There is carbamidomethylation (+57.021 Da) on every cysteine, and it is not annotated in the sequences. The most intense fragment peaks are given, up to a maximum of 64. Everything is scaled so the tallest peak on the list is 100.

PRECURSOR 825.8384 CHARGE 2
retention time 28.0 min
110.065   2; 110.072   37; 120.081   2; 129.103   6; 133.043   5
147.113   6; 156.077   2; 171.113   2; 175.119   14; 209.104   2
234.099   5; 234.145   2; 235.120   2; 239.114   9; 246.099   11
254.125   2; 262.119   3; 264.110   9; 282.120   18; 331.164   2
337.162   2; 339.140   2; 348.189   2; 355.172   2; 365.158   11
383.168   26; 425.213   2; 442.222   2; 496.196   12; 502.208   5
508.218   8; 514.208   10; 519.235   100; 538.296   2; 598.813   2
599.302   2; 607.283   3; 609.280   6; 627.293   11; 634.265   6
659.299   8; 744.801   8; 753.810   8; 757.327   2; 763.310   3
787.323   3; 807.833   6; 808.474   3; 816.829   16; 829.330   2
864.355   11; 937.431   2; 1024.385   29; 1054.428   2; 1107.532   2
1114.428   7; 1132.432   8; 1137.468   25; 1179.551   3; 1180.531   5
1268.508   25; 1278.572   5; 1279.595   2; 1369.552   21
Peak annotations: 175.119 [y1 +R] | 519.235 [y4 +PCS] | 634.265 [y5 +D] | 763.310 [y6 +E] | 864.355 [y7 +T] | 1024.385 [y8 +C] | 1137.468 [y9 +L] | 1268.508 [y10 +M] | 1369.552 [y11 +T] | 753.810 [y12^2+ +H] | 282.120 [b3 +GSH] | 383.168 [b4 +T] | 514.208 [b5 +M] | 627.293 [b6 +L] | 787.323 [b7 +C] | 1132.432 [b10 +TED] | 502.208 [y4-17] | 744.801 [y12-18^2+] | 264.110 [b3-18] | 365.158 [b4-18] | 496.196 [b5-18] | 609.280 [b6-18] | 1114.428 [b10-18] | 254.125 [a3] | 355.172 [a4] | 599.302 [a6] | 816.829 [precursor-18^2+] | 239.114 [int HT] | 110.072 [immonium H] | 133.043 [immonium C(cam)]
Rank 1: GSHTMLCTEDPCSR (prob. 0.99)
Theoretical neutral mass: 1649.6596 Da
Matched intensity: 80%
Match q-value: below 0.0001
Protein match: Desmoglein-3 (DSG3, P32926)
Position in protein: 984-997
Taxon: Homo sapiens

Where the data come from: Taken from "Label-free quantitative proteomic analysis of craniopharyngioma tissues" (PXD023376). Biological source: Homo sapiens. Sample details: material: tumor tissue; clinical group: adamantinomatous craniopharyngioma. Protein digestion was performed with trypsin. Peptides were fragmented with HCD and the spectra were recorded on Q Exactive Plus.